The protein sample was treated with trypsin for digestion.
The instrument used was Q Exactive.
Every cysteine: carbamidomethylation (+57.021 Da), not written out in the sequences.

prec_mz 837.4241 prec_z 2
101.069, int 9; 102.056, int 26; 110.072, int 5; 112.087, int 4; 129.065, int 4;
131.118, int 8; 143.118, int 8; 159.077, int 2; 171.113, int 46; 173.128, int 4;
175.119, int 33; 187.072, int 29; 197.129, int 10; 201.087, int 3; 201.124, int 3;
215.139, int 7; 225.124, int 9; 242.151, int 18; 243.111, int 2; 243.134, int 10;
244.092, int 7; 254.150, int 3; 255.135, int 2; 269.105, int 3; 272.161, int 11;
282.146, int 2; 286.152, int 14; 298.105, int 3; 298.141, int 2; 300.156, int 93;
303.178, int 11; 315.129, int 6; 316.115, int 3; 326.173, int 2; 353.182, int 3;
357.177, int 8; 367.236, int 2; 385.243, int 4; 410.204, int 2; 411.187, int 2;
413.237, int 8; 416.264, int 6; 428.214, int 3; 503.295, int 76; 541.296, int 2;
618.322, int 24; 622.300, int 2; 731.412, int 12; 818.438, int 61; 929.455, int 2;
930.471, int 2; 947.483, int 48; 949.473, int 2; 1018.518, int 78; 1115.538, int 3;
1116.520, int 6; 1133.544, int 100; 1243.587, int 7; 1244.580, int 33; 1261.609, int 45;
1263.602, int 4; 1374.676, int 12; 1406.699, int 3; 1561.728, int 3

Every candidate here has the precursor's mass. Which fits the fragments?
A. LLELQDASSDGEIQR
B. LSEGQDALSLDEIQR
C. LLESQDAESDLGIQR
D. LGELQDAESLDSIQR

D

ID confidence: high, 99%
Assigned peaks:
mz,ion
102.056,imm. E
112.087,imm. R-NH3
143.118,a2
159.077,GE-CO internal
171.113,b2
173.128,SL-CO internal
175.119,y1
187.072,GE internal
201.087,AE internal
201.124,SL internal
215.139,EL-CO internal
225.124,EL-H2O internal
242.151,LQ internal
243.134,EL internal
244.092,QD internal
272.161,a3
282.146,b3-H2O
286.152,y2-NH3
298.105,DAE-H2O internal
300.156,b3
303.178,y2
315.129,QDA internal
316.115,DAE internal
357.177,LQD internal
385.243,a4
413.237,b4
416.264,y3
428.214,GELQ internal
503.295,y4
541.296,b5
618.322,y5
622.300,y11-H2O++
731.412,y6
818.438,y7
947.483,y8
1018.518,y9
1115.538,y10-H2O
1116.520,y10-NH3
1133.544,y10
1243.587,y11-H2O
1244.580,y11-NH3
1261.609,y11
1374.676,y12